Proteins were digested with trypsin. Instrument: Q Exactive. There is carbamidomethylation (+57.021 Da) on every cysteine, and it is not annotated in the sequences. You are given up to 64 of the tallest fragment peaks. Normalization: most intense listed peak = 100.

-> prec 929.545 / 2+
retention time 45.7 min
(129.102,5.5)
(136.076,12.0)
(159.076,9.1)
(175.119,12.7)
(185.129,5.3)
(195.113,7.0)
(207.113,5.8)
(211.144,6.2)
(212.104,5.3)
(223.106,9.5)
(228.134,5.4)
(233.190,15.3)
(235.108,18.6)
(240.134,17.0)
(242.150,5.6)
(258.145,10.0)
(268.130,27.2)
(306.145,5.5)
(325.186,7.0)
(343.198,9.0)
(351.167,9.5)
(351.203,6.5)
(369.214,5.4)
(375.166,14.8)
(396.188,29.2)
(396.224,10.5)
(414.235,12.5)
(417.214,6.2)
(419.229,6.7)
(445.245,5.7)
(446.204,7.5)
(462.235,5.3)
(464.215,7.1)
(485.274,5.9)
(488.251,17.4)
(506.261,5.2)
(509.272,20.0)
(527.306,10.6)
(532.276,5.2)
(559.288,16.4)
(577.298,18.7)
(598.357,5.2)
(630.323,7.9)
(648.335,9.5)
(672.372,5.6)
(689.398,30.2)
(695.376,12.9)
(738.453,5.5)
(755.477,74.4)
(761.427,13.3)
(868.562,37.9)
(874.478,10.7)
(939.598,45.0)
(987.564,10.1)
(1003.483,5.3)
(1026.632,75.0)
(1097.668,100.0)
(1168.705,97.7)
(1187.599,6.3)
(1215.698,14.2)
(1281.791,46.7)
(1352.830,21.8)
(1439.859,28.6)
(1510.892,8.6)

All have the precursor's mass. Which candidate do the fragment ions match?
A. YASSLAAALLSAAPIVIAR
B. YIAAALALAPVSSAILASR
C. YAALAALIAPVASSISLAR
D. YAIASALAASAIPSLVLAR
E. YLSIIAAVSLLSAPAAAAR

Candidate D.

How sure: 99%
Fragment ions: 175.119 y1 | 755.477 y7 | 868.562 y8 | 939.598 y9 | 1026.632 y10 | 1097.668 y11 | 1168.705 y12 | 1281.791 y13 | 1352.830 y14 | 1439.859 y15 | 1510.892 y16 | 235.108 b2 | 419.229 b4 | 506.261 b5 | 577.298 b6 | 761.427 b8 | 738.453 y7-NH3 | 488.251 b5-H2O | 559.288 b6-H2O | 672.372 b7-H2O | 207.113 a2 | 159.076 int(AS) | 185.129 int(AI) | 211.144 int(IP) | 343.198 int(AIAS) | 369.214 int(SAIP) | 136.076 imm(Y)